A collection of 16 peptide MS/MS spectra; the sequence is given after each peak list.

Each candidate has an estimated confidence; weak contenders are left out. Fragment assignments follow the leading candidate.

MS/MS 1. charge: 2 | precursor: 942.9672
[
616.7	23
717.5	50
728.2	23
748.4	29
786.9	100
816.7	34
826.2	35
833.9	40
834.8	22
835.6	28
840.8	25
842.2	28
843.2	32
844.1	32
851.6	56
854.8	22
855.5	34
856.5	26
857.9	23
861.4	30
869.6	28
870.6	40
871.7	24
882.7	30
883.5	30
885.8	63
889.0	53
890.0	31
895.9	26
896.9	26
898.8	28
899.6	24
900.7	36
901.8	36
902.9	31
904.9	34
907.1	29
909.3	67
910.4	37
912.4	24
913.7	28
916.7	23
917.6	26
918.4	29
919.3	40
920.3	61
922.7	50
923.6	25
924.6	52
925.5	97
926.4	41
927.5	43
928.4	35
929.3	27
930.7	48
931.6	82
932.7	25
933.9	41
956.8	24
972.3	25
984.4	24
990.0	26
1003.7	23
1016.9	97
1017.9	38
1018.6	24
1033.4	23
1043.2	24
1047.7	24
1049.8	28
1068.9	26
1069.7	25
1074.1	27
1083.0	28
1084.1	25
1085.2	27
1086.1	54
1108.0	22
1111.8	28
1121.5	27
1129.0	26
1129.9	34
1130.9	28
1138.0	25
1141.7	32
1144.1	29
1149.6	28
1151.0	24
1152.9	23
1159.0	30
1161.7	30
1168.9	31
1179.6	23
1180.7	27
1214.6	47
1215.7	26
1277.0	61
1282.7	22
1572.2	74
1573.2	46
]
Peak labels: {"616.7": "y(5)", "717.5": "y(6) +T", "816.7": "y(7) +V", "1016.9": "y(9) +AE", "1129.9": "y(10) +L", "1277.0": "y(11) +F", "885.8": "y(16)(2+)", "869.6": "b(8)", "1168.9": "b(11) +AEV", "933.9": "precursor-H2O(2+)", "1017.9": "y(9) iso1", "1130.9": "y(10) iso1"}
Candidates, best first: {"DGSGYEFLAEVTLQLDK": "almost certain, 98%"}

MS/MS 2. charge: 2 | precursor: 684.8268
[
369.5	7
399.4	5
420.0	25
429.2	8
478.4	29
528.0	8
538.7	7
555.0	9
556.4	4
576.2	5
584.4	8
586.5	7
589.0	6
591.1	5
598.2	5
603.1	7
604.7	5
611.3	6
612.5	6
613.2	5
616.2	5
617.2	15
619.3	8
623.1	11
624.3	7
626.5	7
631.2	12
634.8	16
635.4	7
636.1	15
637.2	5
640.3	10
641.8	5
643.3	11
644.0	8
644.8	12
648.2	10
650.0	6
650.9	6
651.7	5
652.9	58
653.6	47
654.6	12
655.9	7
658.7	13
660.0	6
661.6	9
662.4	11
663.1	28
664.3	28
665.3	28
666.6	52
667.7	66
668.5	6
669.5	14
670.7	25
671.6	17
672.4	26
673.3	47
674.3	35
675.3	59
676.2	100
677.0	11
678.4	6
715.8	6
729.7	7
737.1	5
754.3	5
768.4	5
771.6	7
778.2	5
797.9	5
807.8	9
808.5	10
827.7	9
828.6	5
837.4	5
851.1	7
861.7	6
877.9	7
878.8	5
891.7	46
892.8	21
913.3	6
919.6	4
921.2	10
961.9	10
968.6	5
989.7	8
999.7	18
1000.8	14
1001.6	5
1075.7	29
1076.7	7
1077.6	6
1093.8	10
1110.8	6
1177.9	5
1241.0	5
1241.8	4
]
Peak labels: {"891.7": "y(8)", "1093.8": "y(10) +SD", "478.4": "b(4)", "662.4": "b(6) +PS", "1075.7": "b(10)", "676.2": "precursor-H2O(2+)", "892.8": "y(8) iso1"}
Candidates, best first: {"KFSDPSVQADM(ox)K": "highly likely, 90%"}

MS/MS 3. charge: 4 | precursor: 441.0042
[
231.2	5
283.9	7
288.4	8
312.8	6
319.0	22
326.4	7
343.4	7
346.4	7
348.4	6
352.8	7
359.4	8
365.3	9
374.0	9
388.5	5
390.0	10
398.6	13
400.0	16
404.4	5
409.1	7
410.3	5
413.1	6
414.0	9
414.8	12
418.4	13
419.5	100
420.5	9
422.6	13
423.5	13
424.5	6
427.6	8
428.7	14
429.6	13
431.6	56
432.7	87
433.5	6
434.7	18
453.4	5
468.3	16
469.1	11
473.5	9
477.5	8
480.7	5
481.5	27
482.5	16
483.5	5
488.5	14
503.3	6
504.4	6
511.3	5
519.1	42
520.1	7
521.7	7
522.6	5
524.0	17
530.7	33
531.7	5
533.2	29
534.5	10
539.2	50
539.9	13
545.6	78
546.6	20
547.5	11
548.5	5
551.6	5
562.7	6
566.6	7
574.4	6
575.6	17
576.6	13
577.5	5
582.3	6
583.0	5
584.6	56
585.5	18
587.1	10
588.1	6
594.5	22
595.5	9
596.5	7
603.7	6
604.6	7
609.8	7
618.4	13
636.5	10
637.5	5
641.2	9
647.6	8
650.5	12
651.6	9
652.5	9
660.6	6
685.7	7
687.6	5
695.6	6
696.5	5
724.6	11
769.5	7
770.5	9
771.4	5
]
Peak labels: {"468.3": "y(8)(2+)", "519.1": "y(9)(2+) +T", "584.6": "y(10)(2+) +M", "641.2": "y(11)(2+) +I", "594.5": "b(6)", "414.0": "b(8)(2+) +MT", "539.2": "b(10)(2+) or b(15)(3+)", "595.5": "b(6) iso1"}
Candidates, best first: {"GGRPIIMTHIGRPLDK": "highly likely, 90%"}

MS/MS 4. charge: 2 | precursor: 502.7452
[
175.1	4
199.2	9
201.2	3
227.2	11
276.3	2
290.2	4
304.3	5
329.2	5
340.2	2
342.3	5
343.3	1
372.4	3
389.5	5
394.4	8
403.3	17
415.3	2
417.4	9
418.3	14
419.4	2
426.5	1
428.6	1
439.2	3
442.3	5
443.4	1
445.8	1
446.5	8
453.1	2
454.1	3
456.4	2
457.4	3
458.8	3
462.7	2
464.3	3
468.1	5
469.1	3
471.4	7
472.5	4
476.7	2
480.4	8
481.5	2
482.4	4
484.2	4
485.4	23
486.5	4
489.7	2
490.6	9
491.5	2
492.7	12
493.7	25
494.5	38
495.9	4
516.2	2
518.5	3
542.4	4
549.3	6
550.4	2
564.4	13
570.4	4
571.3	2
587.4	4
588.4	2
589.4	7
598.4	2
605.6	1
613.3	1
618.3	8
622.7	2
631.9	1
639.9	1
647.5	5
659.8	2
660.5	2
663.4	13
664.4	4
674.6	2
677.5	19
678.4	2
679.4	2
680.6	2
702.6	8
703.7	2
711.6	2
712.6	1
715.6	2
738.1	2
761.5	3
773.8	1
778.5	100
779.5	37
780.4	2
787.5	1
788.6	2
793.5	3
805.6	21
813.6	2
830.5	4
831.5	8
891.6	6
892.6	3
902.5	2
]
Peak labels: {"175.1": "y(1) +R", "290.2": "y(2) +D", "418.3": "y(3) +Q", "549.3": "y(4) +M", "663.4": "y(5) +N", "778.5": "y(6) +D", "227.2": "b(2) +LL", "342.3": "b(3) +D", "587.4": "b(5) +NM", "715.6": "b(6) +Q", "830.5": "b(7) +D", "570.4": "b(5)-NH3", "199.2": "a(2)", "493.7": "precursor-H2O(2+)", "419.4": "y(3) iso1", "550.4": "y(4) iso1", "571.3": "b(5)-NH3 iso1", "588.4": "b(5) iso1", "664.4": "y(5) iso1", "779.5": "y(6) iso1"}
Candidates, best first: {"LLDNMQDR": "almost certain, 99%"}

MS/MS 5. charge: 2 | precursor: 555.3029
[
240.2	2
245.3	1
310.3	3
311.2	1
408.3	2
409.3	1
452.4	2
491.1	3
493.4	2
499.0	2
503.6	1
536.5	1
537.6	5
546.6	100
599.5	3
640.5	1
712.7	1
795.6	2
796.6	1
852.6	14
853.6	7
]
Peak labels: {"452.4": "y(4)", "599.5": "y(5) +F", "852.6": "y(8) +GPV", "491.1": "y(9)(2+) +K", "240.2": "b(2)-H2O", "546.6": "precursor-H2O(2+)", "853.6": "y(8) iso1"}
Candidates, best first: {"EKGPVFGFTK": "almost certain, 99%"}

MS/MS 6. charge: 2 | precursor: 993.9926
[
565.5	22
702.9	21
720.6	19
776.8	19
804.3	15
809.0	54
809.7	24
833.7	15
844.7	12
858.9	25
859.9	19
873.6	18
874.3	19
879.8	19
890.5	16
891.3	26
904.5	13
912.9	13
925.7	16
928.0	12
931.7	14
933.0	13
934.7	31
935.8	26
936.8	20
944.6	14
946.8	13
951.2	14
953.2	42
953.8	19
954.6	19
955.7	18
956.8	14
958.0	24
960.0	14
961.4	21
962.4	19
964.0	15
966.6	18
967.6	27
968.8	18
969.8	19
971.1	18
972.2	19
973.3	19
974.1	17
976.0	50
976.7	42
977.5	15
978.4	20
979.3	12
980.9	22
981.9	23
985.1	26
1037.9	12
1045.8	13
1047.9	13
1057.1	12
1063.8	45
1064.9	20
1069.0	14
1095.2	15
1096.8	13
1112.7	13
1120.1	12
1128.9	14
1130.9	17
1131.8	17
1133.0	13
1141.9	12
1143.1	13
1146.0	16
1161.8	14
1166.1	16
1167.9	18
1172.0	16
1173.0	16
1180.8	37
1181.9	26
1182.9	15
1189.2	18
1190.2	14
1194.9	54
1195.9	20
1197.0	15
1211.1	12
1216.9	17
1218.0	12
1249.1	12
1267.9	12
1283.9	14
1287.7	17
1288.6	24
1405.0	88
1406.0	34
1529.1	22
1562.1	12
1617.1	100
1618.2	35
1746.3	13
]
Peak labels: {"720.6": "y(6)", "833.7": "y(7) +L", "934.7": "y(8) +T", "1063.8": "y(9) +E", "1194.9": "y(10) +M", "1405.0": "y(12) +PL", "1617.1": "y(14) +PD", "809.0": "y(14)(2+)", "1267.9": "b(11)", "565.5": "b(5)-H2O", "985.1": "precursor-H2O(2+)", "1064.9": "y(9) iso1", "1195.9": "y(10) iso1", "1406.0": "y(12) iso1", "1618.2": "y(14) iso1"}
Candidates, best first: {"QLEPDPLMETLDTLM(ox)PK": "highly likely, 95%"}

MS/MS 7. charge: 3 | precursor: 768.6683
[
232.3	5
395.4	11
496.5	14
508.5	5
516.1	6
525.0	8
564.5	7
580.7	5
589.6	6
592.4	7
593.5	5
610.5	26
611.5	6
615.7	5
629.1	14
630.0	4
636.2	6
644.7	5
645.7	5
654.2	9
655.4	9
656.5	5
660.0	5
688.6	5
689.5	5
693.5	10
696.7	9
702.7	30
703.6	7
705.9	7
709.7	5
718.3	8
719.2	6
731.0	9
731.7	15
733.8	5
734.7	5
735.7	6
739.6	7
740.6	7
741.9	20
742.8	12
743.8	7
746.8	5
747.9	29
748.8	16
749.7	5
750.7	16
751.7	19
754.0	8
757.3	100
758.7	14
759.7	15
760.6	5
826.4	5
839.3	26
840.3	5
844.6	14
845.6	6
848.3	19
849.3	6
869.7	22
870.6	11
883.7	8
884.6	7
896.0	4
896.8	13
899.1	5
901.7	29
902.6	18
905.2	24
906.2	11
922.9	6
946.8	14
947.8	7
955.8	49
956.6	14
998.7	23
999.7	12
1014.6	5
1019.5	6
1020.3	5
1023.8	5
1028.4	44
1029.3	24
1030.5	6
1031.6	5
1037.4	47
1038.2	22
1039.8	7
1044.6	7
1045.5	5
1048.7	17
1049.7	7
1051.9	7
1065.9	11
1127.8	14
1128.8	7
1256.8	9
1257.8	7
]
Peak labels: {"232.3": "y(2) +GR", "496.5": "y(4) +TY", "610.5": "y(5) +N", "844.6": "y(7) +SF", "901.7": "y(8) +G", "589.6": "y(10)(2+) +EM(ox)", "654.2": "y(11)(2+) +E", "899.1": "y(15)(2+)", "508.5": "b(5)", "869.7": "b(8) +FDV", "998.7": "b(9) +E", "1127.8": "b(10) +E", "564.5": "b(10)(2+)", "1256.8": "b(11) +E", "629.1": "b(11)(2+)", "702.7": "b(12)(2+) +M(ox)", "731.0": "b(13)(2+) +G", "848.3": "b(15)(2+) +SF", "905.2": "b(16)(2+) +N", "1037.4": "b(18)(2+) +TY", "1065.9": "b(19)(2+) +G", "739.6": "y(6)-H2O", "883.7": "y(8)-H2O", "693.5": "b(12)-H2O(2+)", "395.4": "b(4) or y(3)", "946.8": "b(17)-H2O(2+) or y(16)-H2O(2+)", "955.8": "y(16)(2+) or b(17)(2+)", "1048.7": "y(9) or y(18)(2+)", "611.5": "y(5) iso1", "845.6": "y(7) iso1", "870.6": "b(8) iso1", "902.6": "y(8) iso1", "999.7": "b(9) iso1", "1128.8": "b(10) iso1", "1257.8": "b(11) iso1"}
Candidates, best first: {"HAGEIFDVEEEM(ox)GSFNTYGR": "almost certain, 99%"}

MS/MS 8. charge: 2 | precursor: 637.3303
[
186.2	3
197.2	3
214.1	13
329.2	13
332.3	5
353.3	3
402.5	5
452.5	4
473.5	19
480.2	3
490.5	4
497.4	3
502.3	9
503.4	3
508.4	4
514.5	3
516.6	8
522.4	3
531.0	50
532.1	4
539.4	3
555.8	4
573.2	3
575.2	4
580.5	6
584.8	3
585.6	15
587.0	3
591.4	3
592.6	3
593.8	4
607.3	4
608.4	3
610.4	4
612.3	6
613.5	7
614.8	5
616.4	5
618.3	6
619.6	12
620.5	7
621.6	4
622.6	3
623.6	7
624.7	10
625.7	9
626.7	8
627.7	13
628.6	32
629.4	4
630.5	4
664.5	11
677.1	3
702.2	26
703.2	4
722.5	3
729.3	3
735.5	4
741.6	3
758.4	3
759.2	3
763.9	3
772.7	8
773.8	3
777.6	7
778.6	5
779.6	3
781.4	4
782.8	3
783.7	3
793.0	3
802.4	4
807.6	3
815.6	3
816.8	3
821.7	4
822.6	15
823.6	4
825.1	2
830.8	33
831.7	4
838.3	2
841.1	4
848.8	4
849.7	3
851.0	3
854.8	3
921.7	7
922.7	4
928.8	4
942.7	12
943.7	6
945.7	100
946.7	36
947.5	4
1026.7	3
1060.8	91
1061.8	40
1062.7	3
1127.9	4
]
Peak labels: {"332.3": "y(3) +GQK", "502.3": "y(5) +GI", "777.6": "y(7) +FQ", "848.8": "y(8) +A", "945.7": "y(9) +P", "473.5": "y(9)(2+)", "1060.8": "y(10) +D", "531.0": "y(10)(2+)", "214.1": "b(2) +NV", "329.2": "b(3) +D", "497.4": "b(5) +PA", "772.7": "b(7) +FQ", "942.7": "b(9) +GI", "613.5": "y(6)-NH3", "197.2": "b(2)-NH3", "186.2": "a(2)", "628.6": "precursor-H2O(2+)", "503.4": "y(5) iso1", "773.8": "b(7) iso1", "778.6": "y(7) iso1", "849.7": "y(8) iso1", "943.7": "b(9) iso1", "946.7": "y(9) iso1", "1061.8": "y(10) iso1"}
Candidates, best first: {"NVDPAFQGIGQK": "almost certain, 99%"}

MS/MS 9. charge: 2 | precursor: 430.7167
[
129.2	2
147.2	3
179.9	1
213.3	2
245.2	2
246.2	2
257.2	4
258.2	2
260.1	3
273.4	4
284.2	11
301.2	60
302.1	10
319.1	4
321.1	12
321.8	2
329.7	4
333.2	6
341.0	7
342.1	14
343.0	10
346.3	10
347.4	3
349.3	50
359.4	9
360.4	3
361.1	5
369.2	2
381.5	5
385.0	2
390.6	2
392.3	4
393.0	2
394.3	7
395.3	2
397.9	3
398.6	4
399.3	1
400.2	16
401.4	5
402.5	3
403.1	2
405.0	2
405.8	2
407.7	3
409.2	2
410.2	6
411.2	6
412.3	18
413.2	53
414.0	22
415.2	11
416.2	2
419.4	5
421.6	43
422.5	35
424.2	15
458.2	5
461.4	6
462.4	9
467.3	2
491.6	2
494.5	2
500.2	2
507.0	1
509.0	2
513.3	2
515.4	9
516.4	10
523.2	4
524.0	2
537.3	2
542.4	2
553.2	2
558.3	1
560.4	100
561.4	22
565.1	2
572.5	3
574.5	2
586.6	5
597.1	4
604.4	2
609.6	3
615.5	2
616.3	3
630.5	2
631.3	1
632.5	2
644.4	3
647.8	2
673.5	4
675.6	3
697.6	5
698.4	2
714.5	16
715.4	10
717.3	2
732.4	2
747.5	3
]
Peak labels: {"147.2": "y(1) +K", "346.3": "y(3) +AQ", "461.4": "y(4) +D", "560.4": "y(5) +V", "349.3": "y(6)(2+) +H", "301.2": "b(2) +YH", "400.2": "b(3) +V", "515.4": "b(4) +D", "714.5": "b(6) +AQ", "257.2": "y(2)-H2O", "421.6": "precursor-H2O(2+)", "401.4": "b(3) iso1", "561.4": "y(5) iso1"}
Candidates, best first: {"YHVDAQK": "almost certain, 98%"}

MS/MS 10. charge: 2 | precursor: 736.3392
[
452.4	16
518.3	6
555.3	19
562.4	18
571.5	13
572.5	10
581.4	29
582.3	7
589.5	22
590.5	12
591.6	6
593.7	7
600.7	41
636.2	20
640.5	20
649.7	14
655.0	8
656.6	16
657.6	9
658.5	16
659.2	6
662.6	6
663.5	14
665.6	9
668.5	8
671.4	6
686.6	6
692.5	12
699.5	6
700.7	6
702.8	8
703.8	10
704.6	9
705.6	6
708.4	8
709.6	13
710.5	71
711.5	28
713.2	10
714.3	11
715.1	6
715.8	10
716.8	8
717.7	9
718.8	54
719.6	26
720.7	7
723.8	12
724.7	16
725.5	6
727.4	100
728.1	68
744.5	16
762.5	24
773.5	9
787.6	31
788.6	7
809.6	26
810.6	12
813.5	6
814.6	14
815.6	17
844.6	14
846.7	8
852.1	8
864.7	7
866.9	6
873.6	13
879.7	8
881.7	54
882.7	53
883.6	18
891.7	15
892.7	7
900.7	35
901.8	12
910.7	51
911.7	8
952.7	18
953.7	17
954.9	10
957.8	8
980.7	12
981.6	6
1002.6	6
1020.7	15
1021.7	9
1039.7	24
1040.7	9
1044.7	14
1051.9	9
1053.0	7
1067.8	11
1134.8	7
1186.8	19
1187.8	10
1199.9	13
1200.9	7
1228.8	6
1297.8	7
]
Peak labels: {"452.4": "y(3) +NYR", "581.4": "y(4) +E", "710.5": "y(5) +E", "809.6": "y(6) +V", "910.7": "y(7) +T", "1039.7": "y(8) +E", "1186.8": "y(9) +F", "658.5": "y(10)(2+) +E", "562.4": "b(5)", "663.5": "b(6) +T", "762.5": "b(7) +V", "891.7": "b(8) +E", "1020.7": "b(9) +E", "1134.8": "b(10) +N", "692.5": "y(5)-H2O", "744.5": "b(7)-H2O", "873.6": "b(8)-H2O", "1002.6": "b(9)-H2O", "727.4": "precursor-H2O(2+)", "582.3": "y(4) iso1", "711.5": "y(5) iso1", "810.6": "y(6) iso1", "911.7": "y(7) iso1", "1021.7": "b(9) iso1", "1040.7": "y(8) iso1", "1187.8": "y(9) iso1"}
Candidates, best first: {"GVEFETVEENYR": "almost certain, 99%"}

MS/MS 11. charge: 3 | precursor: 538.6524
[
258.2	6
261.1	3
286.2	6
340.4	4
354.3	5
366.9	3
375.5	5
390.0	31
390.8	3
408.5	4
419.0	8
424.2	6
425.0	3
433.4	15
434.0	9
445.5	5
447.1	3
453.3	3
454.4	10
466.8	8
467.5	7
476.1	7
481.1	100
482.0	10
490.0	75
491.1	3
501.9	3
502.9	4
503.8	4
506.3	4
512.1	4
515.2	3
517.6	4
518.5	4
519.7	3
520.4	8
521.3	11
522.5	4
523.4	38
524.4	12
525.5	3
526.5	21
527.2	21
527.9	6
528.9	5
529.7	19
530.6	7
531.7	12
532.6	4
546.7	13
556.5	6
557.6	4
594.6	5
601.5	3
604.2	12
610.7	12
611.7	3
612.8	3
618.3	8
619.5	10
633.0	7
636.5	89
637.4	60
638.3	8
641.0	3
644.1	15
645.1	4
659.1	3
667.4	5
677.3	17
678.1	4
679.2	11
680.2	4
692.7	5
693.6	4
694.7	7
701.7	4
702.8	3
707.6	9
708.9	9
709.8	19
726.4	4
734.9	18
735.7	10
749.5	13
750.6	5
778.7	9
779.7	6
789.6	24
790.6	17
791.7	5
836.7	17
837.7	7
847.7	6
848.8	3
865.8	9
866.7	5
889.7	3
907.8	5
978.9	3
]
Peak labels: {"636.5": "y(5)", "749.5": "y(6) +I", "836.7": "y(7) +S", "419.0": "y(7)(2+)", "454.4": "y(8)(2+) +A", "707.6": "b(7)", "778.7": "b(8) +A", "390.0": "b(8)(2+)", "865.8": "b(9) +S", "433.4": "b(9)(2+)", "490.0": "b(10)(2+) +I", "604.2": "b(12)(2+) +LD", "734.9": "b(14)(2+) +FN", "481.1": "b(10)-H2O(2+)", "523.4": "b(5) or y(4)", "546.7": "b(11)(2+) or y(10)(2+)", "750.6": "y(6) iso1", "779.7": "b(8) iso1", "837.7": "y(7) iso1", "866.7": "b(9) iso1"}
Candidates, best first: {"VLRPGALASILDFNK": "almost certain, 99%"}

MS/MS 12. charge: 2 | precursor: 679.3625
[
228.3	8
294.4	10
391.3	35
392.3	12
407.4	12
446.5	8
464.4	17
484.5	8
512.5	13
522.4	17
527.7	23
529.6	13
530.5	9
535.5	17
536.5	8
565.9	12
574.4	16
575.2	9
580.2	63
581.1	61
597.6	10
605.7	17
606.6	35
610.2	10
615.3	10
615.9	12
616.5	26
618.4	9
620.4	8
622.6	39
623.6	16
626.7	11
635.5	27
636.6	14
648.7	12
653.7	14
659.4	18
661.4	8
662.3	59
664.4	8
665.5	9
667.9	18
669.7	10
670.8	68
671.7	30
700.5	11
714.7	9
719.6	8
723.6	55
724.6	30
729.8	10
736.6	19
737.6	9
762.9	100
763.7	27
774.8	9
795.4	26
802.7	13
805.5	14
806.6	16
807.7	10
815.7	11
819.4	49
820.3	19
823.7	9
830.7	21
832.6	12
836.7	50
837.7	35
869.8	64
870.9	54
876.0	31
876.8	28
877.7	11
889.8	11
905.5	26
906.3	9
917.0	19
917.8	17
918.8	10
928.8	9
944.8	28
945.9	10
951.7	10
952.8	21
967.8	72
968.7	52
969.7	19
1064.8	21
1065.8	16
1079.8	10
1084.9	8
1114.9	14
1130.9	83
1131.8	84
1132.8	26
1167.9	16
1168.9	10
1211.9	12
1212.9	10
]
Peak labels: {"294.4": "y(2) +FK", "407.4": "y(3) +I", "464.4": "y(4) +G", "535.5": "y(5) +A", "622.6": "y(6) +S", "723.6": "y(7) +T", "836.7": "y(8) +L", "967.8": "y(9) +M", "484.5": "y(9)(2+)", "1130.9": "y(10) +Y", "228.3": "b(2) +NL", "391.3": "b(3) +Y", "522.4": "b(4) +M", "635.5": "b(5) +L", "736.6": "b(6) +T", "951.7": "b(9) +SAG", "1064.8": "b(10) +I", "1211.9": "b(11) +F", "446.5": "y(4)-H2O", "618.4": "b(5)-NH3", "719.6": "b(6)-NH3", "806.6": "b(7)-NH3", "670.8": "precursor-H2O(2+)", "392.3": "b(3) iso1", "536.5": "y(5) iso1", "623.6": "y(6) iso1", "636.6": "b(5) iso1", "724.6": "y(7) iso1", "737.6": "b(6) iso1", "807.7": "b(7)-NH3 iso1", "837.7": "y(8) iso1", "968.7": "y(9) iso1", "1065.8": "b(10) iso1", "1212.9": "b(11) iso1"}
Candidates, best first: {"NLYMLTSAGIFK": "almost certain, 99%"}

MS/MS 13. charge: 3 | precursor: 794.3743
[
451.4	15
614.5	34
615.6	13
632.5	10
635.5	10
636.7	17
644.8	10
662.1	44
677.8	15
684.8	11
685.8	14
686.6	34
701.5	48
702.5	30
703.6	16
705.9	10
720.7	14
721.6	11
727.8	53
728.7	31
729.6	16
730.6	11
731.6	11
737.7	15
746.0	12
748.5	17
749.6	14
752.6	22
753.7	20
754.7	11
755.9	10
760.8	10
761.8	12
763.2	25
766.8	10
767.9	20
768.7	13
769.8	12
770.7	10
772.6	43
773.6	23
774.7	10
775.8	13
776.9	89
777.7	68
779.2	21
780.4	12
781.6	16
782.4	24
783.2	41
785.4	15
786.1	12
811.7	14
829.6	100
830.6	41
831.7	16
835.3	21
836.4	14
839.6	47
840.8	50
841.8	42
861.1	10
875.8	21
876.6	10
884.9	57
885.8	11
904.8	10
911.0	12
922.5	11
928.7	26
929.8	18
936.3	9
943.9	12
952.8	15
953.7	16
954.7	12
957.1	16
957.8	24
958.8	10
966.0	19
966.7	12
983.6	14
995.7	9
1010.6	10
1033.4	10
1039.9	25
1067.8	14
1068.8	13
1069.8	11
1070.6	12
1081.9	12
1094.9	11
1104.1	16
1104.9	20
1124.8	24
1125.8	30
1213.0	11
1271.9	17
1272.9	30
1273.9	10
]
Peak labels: {"451.4": "y(3) +FER", "614.5": "y(4) +Y", "701.5": "y(5) +S", "772.6": "y(6) +A", "829.6": "y(7) +G", "928.7": "y(8) +V", "943.9": "y(17)(2+)", "781.6": "b(8)", "662.1": "b(13)(2+)", "727.8": "b(14)(2+) +M", "776.9": "b(15)(2+) +V", "884.9": "b(18)(2+) +GAS", "1039.9": "b(20)(2+) +YF", "615.6": "y(4) iso1", "773.6": "y(6) iso1", "830.6": "y(7) iso1", "929.8": "y(8) iso1"}
Candidates, best first: {"EATHGEGVDVVLDMVGASYFER": "almost certain, 99%"}

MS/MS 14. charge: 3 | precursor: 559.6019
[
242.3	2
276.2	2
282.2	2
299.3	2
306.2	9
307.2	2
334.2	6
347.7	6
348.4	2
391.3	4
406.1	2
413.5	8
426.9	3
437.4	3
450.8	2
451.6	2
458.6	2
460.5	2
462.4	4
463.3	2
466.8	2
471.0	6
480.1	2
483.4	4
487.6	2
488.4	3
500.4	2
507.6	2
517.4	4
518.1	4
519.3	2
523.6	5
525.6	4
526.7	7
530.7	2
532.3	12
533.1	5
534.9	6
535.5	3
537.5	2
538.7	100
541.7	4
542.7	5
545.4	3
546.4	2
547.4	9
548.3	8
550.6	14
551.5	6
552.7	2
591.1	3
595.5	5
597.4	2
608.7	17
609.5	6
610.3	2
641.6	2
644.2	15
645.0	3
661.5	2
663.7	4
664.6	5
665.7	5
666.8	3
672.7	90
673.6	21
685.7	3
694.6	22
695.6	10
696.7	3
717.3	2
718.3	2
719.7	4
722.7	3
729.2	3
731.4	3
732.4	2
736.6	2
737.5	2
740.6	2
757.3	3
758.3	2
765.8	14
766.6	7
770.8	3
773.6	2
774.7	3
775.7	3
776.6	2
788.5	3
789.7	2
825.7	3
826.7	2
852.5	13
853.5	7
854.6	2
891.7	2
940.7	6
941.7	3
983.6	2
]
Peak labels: {"694.6": "y(6)", "825.7": "y(7) +M", "413.5": "y(7)(2+)", "940.7": "y(8) +D", "471.0": "y(8)(2+)", "534.9": "y(9)(2+) +Q", "608.7": "y(10)(2+) +F", "644.2": "y(11)(2+) +A", "672.7": "y(12)(2+) +G", "765.8": "y(13)(2+) +W", "334.2": "b(2) +M(ox)W", "391.3": "b(3) +G", "462.4": "b(4) +A", "852.5": "b(7) +FQD", "306.2": "a(2)", "695.6": "y(6) iso1", "853.5": "b(7) iso1", "941.7": "y(8) iso1"}
Candidates, best first: {"M(ox)WGAFQDMPHLLSK": "almost certain, 99%"}

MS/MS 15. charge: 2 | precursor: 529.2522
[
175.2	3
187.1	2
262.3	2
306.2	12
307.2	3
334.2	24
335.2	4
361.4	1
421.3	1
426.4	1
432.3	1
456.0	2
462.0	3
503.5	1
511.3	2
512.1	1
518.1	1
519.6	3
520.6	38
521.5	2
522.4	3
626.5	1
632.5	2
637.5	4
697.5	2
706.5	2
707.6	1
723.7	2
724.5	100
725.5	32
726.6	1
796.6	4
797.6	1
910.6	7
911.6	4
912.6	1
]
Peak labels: {"262.3": "y(2) +DK", "522.4": "y(4) +FI", "637.5": "y(5) +D", "724.5": "y(6) +S", "910.6": "y(7) +W", "334.2": "b(2) +FW", "796.6": "b(6)", "306.2": "a(2)", "520.6": "precursor-H2O(2+)", "725.5": "y(6) iso1", "797.6": "b(6) iso1"}
Candidates, best first: {"FWSDFIDK": "almost certain, 99%"}

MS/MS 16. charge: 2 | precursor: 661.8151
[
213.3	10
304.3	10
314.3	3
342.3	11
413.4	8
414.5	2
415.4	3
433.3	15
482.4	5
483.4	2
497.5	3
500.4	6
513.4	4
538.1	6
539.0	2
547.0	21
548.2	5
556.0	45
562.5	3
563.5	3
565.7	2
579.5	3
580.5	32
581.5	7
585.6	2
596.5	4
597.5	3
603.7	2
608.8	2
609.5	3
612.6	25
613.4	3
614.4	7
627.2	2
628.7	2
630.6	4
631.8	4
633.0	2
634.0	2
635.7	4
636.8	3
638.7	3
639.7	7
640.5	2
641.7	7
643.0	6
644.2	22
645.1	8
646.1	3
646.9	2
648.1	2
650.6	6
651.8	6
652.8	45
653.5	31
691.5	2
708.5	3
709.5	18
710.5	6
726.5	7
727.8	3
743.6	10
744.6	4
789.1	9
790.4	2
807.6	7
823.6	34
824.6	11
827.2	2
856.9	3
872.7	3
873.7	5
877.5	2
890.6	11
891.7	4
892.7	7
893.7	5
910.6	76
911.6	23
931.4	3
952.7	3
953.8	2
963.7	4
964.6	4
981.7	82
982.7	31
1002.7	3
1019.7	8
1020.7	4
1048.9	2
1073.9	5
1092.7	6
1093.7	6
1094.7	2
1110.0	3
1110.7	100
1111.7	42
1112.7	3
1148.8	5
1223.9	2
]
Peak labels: {"304.3": "y(2) +ER", "433.3": "y(3) +E", "580.5": "y(4) +F", "709.5": "y(5) +E", "823.6": "y(6) +N", "910.6": "y(7) +S", "981.7": "y(8) +A", "1110.7": "y(9) +E", "556.0": "y(9)(2+)", "612.6": "y(10)(2+) +L", "213.3": "b(2) +VL", "342.3": "b(3) +E", "413.4": "b(4) +A", "500.4": "b(5) +S", "614.4": "b(6) +N", "743.6": "b(7) +E", "890.6": "b(8) +F", "1019.7": "b(9) +E", "1148.8": "b(10) +E", "415.4": "y(3)-H2O", "562.5": "y(4)-H2O", "691.5": "y(5)-H2O", "963.7": "y(8)-H2O", "1093.7": "y(9)-NH3", "547.0": "y(9)-H2O(2+)", "596.5": "b(6)-H2O", "726.5": "b(7)-NH3", "872.7": "b(8)-H2O", "1002.7": "b(9)-NH3", "314.3": "a(3)", "652.8": "precursor-H2O(2+)", "414.5": "b(4) iso1", "581.5": "y(4) iso1", "710.5": "y(5) iso1", "744.6": "b(7) iso1", "824.6": "y(6) iso1", "891.7": "b(8) iso1", "911.6": "y(7) iso1", "982.7": "y(8) iso1", "1020.7": "b(9) iso1", "1094.7": "y(9)-NH3 iso1", "1111.7": "y(9) iso1"}
Candidates, best first: {"VLEASNEFEER": "almost certain, 99%"}

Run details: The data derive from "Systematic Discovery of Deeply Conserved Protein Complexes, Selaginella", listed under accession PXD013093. Sample organism: Selaginella moellendorffii. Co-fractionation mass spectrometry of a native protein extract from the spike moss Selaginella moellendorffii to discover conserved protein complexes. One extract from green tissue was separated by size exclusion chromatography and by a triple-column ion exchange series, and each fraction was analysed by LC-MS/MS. Enzymatic digestion was performed using trypsin. Instrument | Orbitrap Fusion Lumos. Fragments were measured at unit resolution, so match them within 0.5 m/z.